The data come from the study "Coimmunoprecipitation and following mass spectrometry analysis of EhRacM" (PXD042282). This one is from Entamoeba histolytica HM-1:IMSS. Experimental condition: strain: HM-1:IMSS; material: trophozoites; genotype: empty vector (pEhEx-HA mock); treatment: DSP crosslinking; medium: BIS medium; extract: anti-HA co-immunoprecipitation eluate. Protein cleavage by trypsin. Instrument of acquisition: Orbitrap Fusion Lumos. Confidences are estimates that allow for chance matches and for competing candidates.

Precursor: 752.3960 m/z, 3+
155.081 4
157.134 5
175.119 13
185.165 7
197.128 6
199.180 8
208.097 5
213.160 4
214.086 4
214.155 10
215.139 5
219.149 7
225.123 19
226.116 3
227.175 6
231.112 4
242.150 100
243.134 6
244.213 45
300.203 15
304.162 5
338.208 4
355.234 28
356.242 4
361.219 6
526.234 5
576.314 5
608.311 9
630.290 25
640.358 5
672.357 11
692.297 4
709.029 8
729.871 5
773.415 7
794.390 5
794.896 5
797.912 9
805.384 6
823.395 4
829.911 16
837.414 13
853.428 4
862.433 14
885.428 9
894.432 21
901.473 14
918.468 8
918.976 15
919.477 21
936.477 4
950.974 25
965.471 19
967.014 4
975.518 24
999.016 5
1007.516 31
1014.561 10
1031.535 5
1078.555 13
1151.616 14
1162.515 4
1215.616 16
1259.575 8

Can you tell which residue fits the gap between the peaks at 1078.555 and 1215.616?
The residue matching the gap of 137.061 is histidine (H), residue mass 137.059.

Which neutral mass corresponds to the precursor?
The value is 2254.166 Da, the product of (m/z − 1.00728) and 3.

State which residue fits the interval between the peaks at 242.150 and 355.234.
The residue mass of leucine or isoleucine (L/I) is 113.084, which matches the gap of 113.084.

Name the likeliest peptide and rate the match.
1. LQLLEAEDKHIQSLM[+15.9949]ESVR	very strong

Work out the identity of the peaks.
242.150: b2, 1007.516: y17²⁺, 355.234: b3, 950.974: y16²⁺, 975.518: y17-CH4SO²⁺, 894.432: y15²⁺, 919.477: y16-CH4SO²⁺ 13C, 965.471: y8, 225.123: b2-NH3, 829.911: y14²⁺, 1215.616: y10, 918.976: y16-CH4SO²⁺, 862.433: y15-CH4SO²⁺, 901.473: y8-CH4SO, 1151.616: y10-CH4SO, 175.119: y1, 837.414: y7, 1078.555: y9, 672.357: y11²⁺, 1014.561: y9-CH4SO, 214.155: a2, 885.428: y15-H2O²⁺, 797.912: y14-CH4SO²⁺, 608.311: y10²⁺, 199.180: internal LL-CO, 773.415: y7-CH4SO, 243.134: internal LE, 227.175: internal LL, 361.219: y3, 794.896: y13²⁺ 13C, 794.390: y13²⁺, 640.358: y11-CH4SO²⁺, 576.314: y10-CH4SO²⁺, 729.871: y12²⁺, 215.139: internal LE-CO, 338.208: b3-NH3

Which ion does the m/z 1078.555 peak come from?
The peak at m/z 1078.555 comes from y9, that is, the last 9 residues (IQSLMESVR), charge 1+.

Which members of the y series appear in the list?
y1, y3, y7, y8, y9, y10, y11, y12, y13, y14, y15, y16 and y17.

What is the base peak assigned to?
The signal at m/z 242.150 is annotated b2: the first 2 residues (LQ), charge 1+.

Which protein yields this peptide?
Vacuolar ATP synthase subunit E, putative (EHI_182550, C4LV36), residues 79 to 97.